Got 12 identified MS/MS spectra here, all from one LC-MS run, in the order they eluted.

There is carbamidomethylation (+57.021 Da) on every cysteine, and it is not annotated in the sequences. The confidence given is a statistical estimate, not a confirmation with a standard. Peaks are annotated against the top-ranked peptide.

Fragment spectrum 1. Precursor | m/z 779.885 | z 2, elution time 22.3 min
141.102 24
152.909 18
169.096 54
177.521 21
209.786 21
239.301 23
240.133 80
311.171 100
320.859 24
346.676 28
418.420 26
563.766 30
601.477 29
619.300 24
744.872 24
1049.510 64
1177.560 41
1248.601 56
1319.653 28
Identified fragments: 1049.510 (y(10)), 1177.560 (y(11)), 1248.601 (y(12)), 1319.653 (y(13)), 169.096 (b(2)), 240.133 (b(3)), 311.171 (b(4)), 141.102 (a(2))
Peptide call: APAAAQTETTAAEAQK 90%
PTMs: none; Molecular formula: C64H107N19O26; Cleavages seen: 5 of 15; Neutral mass: 1557.755 Da

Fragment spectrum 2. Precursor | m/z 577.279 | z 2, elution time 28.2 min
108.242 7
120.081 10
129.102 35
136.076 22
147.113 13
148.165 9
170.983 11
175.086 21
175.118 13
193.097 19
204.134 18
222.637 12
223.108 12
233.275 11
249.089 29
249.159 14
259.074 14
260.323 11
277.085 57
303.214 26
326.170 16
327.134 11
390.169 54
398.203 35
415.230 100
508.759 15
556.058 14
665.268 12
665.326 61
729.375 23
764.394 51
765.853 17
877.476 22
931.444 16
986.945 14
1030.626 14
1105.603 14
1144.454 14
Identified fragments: 147.113 (y(1)), 204.134 (y(2)), 415.230 (y(4)), 665.326 (y(6)), 764.394 (y(7)), 877.476 (y(8)), 277.085 (b(2)), 390.169 (b(3)), 129.102 (y(1)-18), 398.203 (y(4)-17), 259.074 (b(2)-18), 326.170 (b(3)-64), 249.089 (a(2)), 136.076 (imm(Y))
Peptide call: M(+15.99)ELVSYPNGK 99%
PTMs: oxidation on M1; Molecular formula: C50H80N12O17S; Cleavages seen: 6 of 9; Neutral mass: 1152.543 Da

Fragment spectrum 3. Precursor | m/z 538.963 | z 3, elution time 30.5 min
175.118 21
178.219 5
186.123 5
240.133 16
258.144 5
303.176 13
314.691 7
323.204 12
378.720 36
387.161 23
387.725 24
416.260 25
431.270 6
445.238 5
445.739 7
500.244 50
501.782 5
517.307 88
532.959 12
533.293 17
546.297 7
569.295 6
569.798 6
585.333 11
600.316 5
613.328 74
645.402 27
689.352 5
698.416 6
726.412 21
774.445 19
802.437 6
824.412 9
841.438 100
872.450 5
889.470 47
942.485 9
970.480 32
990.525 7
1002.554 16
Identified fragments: 175.118 (y(1)), 303.176 (y(2)), 416.260 (y(3)), 517.307 (y(4)), 645.402 (y(5)), 323.204 (y(5)(2+)), 774.445 (y(6)), 387.725 (y(6)(2+)), 889.470 (y(7)), 445.238 (y(7)(2+)), 1002.554 (y(8)), 501.782 (y(8)(2+)), 387.161 (b(3)), 500.244 (b(4)), 613.328 (b(5)), 726.412 (b(6)), 841.438 (b(7)), 970.480 (b(8)), 600.316 (b(10)(2+)), 314.691 (y(5)-17(2+)), 378.720 (y(6)-18(2+)), 872.450 (y(7)-17), 824.412 (b(7)-17), 585.333 (a(5)), 698.416 (a(6)), 942.485 (a(8)), 532.959 (parent-18(3+)), 533.293 (parent-17(3+)), 240.133 (internal EK-18), 258.144 (internal EK)
Peptide call: RDDLLLDEKTLQR 99%
PTMs: none; Molecular formula: C68H119N21O24; Cleavages seen: 10 of 12; Neutral mass: 1613.867 Da

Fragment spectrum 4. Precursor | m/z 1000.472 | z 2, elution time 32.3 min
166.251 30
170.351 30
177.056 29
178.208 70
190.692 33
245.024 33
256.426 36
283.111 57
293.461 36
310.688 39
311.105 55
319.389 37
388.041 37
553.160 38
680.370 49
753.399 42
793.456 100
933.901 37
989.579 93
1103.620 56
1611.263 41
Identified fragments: 680.370 (y(5)), 793.456 (y(6)), 989.579 (y(8)), 1103.620 (y(9)), 311.105 (b(2)), 283.111 (a(2))
Peptide call: M(+15.99)YNDDELNPVLYQNKK 90%
PTMs: oxidation on M1; Molecular formula: C87H134N22O30S; Cleavages seen: 5 of 15; Neutral mass: 1998.929 Da

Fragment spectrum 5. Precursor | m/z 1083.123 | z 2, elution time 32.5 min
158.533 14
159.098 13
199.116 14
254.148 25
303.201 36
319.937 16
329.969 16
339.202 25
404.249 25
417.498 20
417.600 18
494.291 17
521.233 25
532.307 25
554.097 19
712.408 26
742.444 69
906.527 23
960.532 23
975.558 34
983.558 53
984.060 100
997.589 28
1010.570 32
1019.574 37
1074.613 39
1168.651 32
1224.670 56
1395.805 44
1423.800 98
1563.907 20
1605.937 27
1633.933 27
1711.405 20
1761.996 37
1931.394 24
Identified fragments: 303.201 (y(3)), 404.249 (y(4)), 532.307 (y(5)), 742.444 (y(7)), 1168.651 (y(11)), 906.527 (y(16)(2+)), 983.558 (y(18)(2+)), 997.589 (b(9)), 1423.800 (b(13)), 712.408 (b(13)(2+)), 1633.933 (b(15)), 1761.996 (b(16)), 960.532 (b(18)(2+)), 1010.570 (y(19)-17(2+)), 1395.805 (a(13)), 1605.937 (a(15)), 1074.613 (parent-17(2+)), 254.148 (internal PGV), 339.202 (internal PLQ), 984.060 (y(18)(2+) iso1)
Peptide call: KAPGVIFRQPVTEPLQTGVK 90%
PTMs: none; Molecular formula: C99H165N27O27; Cleavages seen: 8 of 19; Neutral mass: 2164.231 Da

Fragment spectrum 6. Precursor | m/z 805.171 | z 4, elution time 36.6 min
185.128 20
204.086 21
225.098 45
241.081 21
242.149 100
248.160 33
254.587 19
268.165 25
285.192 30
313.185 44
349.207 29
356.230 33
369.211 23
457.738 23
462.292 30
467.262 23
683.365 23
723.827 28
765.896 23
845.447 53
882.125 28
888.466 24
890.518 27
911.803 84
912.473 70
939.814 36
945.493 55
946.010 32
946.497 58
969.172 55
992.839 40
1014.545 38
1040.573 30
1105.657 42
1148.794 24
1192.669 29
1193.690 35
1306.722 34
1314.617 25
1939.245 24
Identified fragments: 248.160 (y(2)), 349.207 (y(3)), 462.292 (y(4)), 890.518 (y(8)), 1105.657 (y(10)), 1192.669 (y(11)), 1306.722 (y(12)), 911.803 (y(24)(3+)), 945.493 (y(25)(3+)), 969.172 (y(26)(3+)), 992.839 (y(27)(3+)), 242.149 (b(3)), 313.185 (b(4)), 467.262 (b(6)-18), 285.192 (a(4)), 185.128 (internal LA)
Peptide call: AGLAATAESYKQHNQDLINSSKDLTVLTTK 90%
PTMs: none; Molecular formula: C138H229N39O49; Cleavages seen: 11 of 29; Neutral mass: 3216.655 Da

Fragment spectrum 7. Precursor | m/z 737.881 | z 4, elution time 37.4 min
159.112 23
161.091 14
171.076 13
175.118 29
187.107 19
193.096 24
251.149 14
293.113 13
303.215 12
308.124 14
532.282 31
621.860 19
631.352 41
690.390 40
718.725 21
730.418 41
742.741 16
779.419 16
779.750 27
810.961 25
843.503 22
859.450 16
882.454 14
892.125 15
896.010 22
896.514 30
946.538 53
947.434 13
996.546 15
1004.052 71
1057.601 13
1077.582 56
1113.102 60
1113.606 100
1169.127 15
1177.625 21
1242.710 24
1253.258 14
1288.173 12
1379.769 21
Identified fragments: 175.118 (y(1)), 532.282 (y(4)), 631.352 (y(5)), 730.418 (y(6)), 843.503 (y(7)), 1057.601 (y(9)), 1242.710 (y(11)), 621.860 (y(11)(2+)), 1379.769 (y(12)), 690.390 (y(12)(2+)), 810.961 (y(14)(2+)), 896.010 (y(16)(2+)), 946.538 (y(17)(2+)), 1004.052 (y(18)(2+)), 1077.582 (y(19)(2+)), 718.725 (y(19)(3+)), 1113.102 (y(20)(2+)), 1177.625 (y(21)(2+)), 187.107 (b(2)), 159.112 (a(2)), 293.113 (internal YE), 308.124 (internal SGY), 896.514 (y(16)(2+) iso1), 1113.606 (y(20)(2+) iso1)
Peptide call: VSTSGYEAFDTGLLQHGKDVIVVNKDR 99%
PTMs: none; Molecular formula: C129H206N36O43; Cleavages seen: 16 of 26; Neutral mass: 2947.495 Da

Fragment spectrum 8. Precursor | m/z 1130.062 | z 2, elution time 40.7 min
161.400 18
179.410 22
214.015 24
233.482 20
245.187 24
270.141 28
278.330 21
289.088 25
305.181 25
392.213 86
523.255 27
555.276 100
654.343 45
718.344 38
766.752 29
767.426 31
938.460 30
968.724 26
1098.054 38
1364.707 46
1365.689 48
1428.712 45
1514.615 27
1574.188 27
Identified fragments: 305.181 (y(3)), 392.213 (y(4)), 555.276 (y(5)), 654.343 (y(6)), 767.426 (y(7)), 1428.712 (y(12)), 718.344 (b(7)), 1364.707 (y(12)-64)
Peptide call: GLTM(+15.99)DALIKEM(+15.99)EQIVYSGTK 90%
PTMs: oxidation on M4 and oxidation on M11; Molecular formula: C97H163N23O34S2; Cleavages seen: 7 of 19; Neutral mass: 2258.109 Da

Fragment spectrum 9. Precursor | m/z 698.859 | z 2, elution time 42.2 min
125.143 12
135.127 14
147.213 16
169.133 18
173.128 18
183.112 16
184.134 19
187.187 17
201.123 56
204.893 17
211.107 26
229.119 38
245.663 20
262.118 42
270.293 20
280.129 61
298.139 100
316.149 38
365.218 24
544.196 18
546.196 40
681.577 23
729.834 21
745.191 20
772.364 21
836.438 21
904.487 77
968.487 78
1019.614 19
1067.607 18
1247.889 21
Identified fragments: 546.196 (y(4)), 772.364 (y(6)), 968.487 (y(8)), 229.119 (b(2)), 316.149 (b(3)), 904.487 (y(8)-64), 211.107 (b(2)-18), 298.139 (b(3)-18), 201.123 (a(2))
Peptide call: EVSIPVLIM(+15.99)HEN 90%
PTMs: oxidation on M9; Molecular formula: C61H101N15O20S; Cleavages seen: 5 of 11; Neutral mass: 1395.703 Da

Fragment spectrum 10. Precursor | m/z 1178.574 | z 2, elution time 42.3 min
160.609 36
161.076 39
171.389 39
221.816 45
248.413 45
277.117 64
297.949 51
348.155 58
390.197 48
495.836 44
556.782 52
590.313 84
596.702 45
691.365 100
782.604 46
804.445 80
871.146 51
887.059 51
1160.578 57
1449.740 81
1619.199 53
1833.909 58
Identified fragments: 390.197 (y(3)), 590.313 (y(5)), 691.365 (y(6)), 804.445 (y(7)), 1449.740 (y(13)), 277.117 (b(2)), 348.155 (b(3))
Peptide call: FEAANTSSVTTNESLLTSLDQK 90%
PTMs: none; Molecular formula: C99H162N26O40; Cleavages seen: 7 of 21; Neutral mass: 2355.133 Da

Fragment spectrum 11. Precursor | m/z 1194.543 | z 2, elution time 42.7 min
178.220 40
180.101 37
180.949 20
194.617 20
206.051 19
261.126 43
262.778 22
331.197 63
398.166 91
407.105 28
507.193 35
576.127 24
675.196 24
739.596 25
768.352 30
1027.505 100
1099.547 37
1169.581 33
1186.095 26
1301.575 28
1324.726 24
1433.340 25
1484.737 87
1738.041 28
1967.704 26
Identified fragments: 331.197 (y(3)), 1027.505 (y(10)), 1169.581 (y(12)), 1484.737 (y(15)), 261.126 (b(2)), 507.193 (b(4)), 398.166 (internal DPNA)
Peptide call: LM(+15.99)MDPNADPFAAAPVDENAAPSK 85%
PTMs: oxidation on M2; Molecular formula: C102H158N26O36S2; Cleavages seen: 6 of 22; Neutral mass: 2387.071 Da

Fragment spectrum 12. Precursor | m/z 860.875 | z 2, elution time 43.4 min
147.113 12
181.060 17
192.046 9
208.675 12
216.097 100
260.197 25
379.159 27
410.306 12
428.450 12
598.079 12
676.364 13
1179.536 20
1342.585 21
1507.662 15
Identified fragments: 147.113 (y(1)), 260.197 (y(2)), 676.364 (y(6)), 1179.536 (y(10)), 1342.585 (y(11)), 216.097 (b(2)), 379.159 (b(3))
Peptide call: SQYYDQEMMDAVLK 90%
PTMs: none; Molecular formula: C74H113N17O26S2; Cleavages seen: 6 of 13; Neutral mass: 1719.735 Da

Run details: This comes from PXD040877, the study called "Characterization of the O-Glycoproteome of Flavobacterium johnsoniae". In terms of species, the sample is from Flavobacterium johnsoniae UW101. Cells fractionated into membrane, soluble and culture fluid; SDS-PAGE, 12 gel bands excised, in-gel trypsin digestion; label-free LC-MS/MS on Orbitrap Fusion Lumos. Conditions of this sample: strain: UW101; extract: SDS-PAGE gel bands, trypsin digest. For digestion, trypsin was used. Source instrument: Orbitrap Fusion Lumos.